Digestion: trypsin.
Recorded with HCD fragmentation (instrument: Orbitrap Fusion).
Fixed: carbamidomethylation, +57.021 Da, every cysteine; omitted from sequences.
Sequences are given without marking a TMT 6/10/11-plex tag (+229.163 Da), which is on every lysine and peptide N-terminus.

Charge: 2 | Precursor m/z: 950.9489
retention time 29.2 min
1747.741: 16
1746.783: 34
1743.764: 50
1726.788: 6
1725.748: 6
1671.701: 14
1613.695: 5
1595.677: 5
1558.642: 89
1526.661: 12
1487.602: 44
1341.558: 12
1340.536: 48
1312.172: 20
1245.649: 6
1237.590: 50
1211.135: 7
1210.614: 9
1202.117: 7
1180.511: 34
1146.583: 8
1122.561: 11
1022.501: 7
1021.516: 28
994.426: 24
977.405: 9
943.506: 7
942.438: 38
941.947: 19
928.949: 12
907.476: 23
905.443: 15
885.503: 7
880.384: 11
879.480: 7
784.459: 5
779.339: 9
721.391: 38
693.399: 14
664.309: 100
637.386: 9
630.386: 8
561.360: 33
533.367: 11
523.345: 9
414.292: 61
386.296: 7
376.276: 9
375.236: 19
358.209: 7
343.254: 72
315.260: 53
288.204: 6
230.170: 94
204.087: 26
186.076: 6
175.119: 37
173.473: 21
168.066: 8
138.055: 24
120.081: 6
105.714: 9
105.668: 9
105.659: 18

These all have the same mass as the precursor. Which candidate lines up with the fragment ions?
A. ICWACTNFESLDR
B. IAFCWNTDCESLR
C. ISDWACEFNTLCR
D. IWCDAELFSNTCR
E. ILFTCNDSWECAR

It's B: IAFCWNTDCESLR. Matches among the b and y ions: 4 for A, 22 for B, 4 for C, 4 for D and 4 for E.

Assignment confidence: 0.99
Ion assignments: 120.081 [immonium F], 175.119 [y1], 230.170 [tag ion], 288.204 [y2], 315.260 [a1], 343.254 [b1], 358.209 [y3-NH3], 375.236 [y3], 386.296 [a2], 414.292 [b2], 533.367 [a3], 561.360 [b3], 664.309 [y5], 693.399 [a4], 721.391 [b4], 779.339 [y6], 879.480 [a5], 880.384 [y7], 907.476 [b5], 941.947 [precursor-H2O²⁺], 942.438 [precursor-NH3²⁺], 977.405 [y8-NH3], 994.426 [y8], 1021.516 [b6], 1122.561 [b7], 1180.511 [y9], 1237.590 [b8], 1340.536 [y10], 1487.602 [y11], 1526.661 [b10], 1558.642 [y12], 1595.677 [b11-H2O], 1613.695 [b11], 1726.788 [b12]